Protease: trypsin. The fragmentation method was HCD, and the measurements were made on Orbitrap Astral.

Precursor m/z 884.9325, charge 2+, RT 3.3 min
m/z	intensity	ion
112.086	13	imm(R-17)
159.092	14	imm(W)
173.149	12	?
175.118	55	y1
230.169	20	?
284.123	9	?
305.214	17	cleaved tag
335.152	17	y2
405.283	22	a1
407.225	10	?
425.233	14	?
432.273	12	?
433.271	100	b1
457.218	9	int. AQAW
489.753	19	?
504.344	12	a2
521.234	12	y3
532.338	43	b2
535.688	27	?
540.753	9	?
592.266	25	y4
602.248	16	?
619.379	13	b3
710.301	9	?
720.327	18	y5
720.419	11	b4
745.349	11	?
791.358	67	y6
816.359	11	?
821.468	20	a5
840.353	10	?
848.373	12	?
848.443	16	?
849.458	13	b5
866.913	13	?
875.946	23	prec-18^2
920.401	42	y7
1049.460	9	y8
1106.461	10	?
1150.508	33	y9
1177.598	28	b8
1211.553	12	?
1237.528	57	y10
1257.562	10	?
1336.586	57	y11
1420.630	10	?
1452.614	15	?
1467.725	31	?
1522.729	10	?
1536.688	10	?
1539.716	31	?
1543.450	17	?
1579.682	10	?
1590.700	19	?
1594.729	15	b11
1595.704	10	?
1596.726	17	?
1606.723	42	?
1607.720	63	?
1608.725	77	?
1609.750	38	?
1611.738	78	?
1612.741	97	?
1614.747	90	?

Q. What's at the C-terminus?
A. Arginine (R)

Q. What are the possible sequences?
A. [TMTpro]-QVSTEEAQAWC[Carbamidomethyl]R [99%]

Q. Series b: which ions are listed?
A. b1, b2, b3, b4, b5, b8 and b11.

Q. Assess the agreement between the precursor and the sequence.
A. The error is -1.7 ppm, given a calculated m/z of 884.9340.